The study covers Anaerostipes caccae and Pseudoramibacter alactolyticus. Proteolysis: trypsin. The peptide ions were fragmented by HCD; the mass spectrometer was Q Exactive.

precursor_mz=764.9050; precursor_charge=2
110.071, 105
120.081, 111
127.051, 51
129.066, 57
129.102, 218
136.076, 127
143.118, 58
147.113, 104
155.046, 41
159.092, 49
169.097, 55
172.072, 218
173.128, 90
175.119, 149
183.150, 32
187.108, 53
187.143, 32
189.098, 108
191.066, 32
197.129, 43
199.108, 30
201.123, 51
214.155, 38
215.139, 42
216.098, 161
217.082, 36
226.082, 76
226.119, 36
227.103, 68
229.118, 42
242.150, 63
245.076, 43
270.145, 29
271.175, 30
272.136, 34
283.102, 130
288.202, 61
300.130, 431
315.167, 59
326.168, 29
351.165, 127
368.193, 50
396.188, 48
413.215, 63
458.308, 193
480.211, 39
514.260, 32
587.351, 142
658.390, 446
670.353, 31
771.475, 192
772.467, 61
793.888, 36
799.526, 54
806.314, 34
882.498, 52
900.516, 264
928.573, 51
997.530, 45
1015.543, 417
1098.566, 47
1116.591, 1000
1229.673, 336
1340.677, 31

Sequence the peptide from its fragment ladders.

The precursor at m/z 764.9050, charge 2+, has a neutral mass of 1527.795 Da.

y series read C-terminus first; origin at water plus a proton (19.018):
y1 175.119: +156.101 = R
y2 288.202: +113.083 = L/I
y4 458.308: +170.106 = a gap that fits A + V, or G + L/I (order open)
y5 587.351: +129.043 = E
y6 658.390: +71.039 = A
y7 771.475: +113.085 = L/I
y8 900.516: +129.041 = E
y9 1015.543: +115.027 = D
y10 1116.591: +101.048 = T
y11 1229.673: +113.082 = L/I
Beyond the last y ion, up to the whole peptide (MH+): 299.13 = a gap, not read here

Stepping through the b ions from the N-terminus, beginning from a proton (1.007):
b2 172.072: +171.065 = a gap that fits G + N (order open)
b3 300.130: +128.058 = Q
b4 413.215: +113.085 = L/I
b5 514.260: +101.045 = T

So far the sequence reads [gap 171.065]QLTDELAE[gap 170.106]LR, with masses in place of the unread parts. Each L may be isoleucine.

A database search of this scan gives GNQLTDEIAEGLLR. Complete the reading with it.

171.065 = GN (calculated 171.064)
170.106 = GL (calculated 170.106)
Its calculated mass is 1527.789 Da, and the precursor gives 1527.795.

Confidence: 0.99
Peak assignments:
* 1116.591 = y10
* 658.390 = y6
* 300.130 = b3
* 1015.543 = y9
* 1229.673 = y11
* 900.516 = y8
* 172.072 = b2
* 458.308 = y4
* 771.475 = y7
* 175.119 = y1
* 587.351 = y5
* 283.102 = b3-NH3
* 413.215 = b4
* 242.150 = int QL
* 288.202 = y2
* 882.498 = y8-H2O
* 396.188 = b4-NH3
* 997.530 = y9-H2O
* 245.076 = int DE
* 197.129 = int LT-H2O
* 215.139 = int LT
* 155.046 = b2-NH3
* 214.155 = int QL-CO
* 217.082 = int TD
* 272.136 = a3
* 514.260 = b5
* 187.143 = int LT-CO
* 271.175 = y2-NH3